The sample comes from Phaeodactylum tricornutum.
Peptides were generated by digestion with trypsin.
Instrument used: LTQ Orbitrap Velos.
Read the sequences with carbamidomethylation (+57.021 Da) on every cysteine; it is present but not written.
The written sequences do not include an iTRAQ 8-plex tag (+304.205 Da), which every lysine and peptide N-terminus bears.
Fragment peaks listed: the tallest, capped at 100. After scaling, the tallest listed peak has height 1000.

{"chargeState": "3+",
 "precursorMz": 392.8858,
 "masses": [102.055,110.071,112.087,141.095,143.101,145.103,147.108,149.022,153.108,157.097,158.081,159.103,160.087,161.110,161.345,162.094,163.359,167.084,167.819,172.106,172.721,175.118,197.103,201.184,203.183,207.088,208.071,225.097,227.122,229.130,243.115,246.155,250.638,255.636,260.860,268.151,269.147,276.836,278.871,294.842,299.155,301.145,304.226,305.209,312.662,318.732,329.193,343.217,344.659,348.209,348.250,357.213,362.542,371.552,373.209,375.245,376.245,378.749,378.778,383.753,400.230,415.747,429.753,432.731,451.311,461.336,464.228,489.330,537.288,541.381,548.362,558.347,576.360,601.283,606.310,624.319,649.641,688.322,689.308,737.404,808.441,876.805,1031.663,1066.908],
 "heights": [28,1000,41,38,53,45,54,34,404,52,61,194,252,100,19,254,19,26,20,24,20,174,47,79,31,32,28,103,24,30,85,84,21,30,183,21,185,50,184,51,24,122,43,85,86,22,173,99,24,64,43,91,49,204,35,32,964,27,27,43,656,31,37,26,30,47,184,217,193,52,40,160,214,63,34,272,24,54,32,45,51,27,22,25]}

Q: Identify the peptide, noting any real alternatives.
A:
* AISHAM(ox)AR (prob. 99%)

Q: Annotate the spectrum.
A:
ion	m/z
y1	175.12
y2	246.16
y4	464.23
y5	601.28
y5^2	301.15
y6	688.32
y6^2	344.66
b1	376.25
b2	489.33
b3	576.36
b4^2	357.21
y2-17	229.13
y3-64	329.19
y4-64	400.23
y5-64	537.29
y5-64^2	269.15
y6-64	624.32
y6-64^2	312.66
y7-64	737.40
b3-18	558.35
b4-18^2	348.21
a1	348.25
a2	461.34
a3	548.36
precursor-64^3	371.55
int(SH-28)	197.10
int(SH-18)	207.09
int(SH)	225.10
imm(H)	110.07
imm(R-17)	112.09
cleaved tag	305.21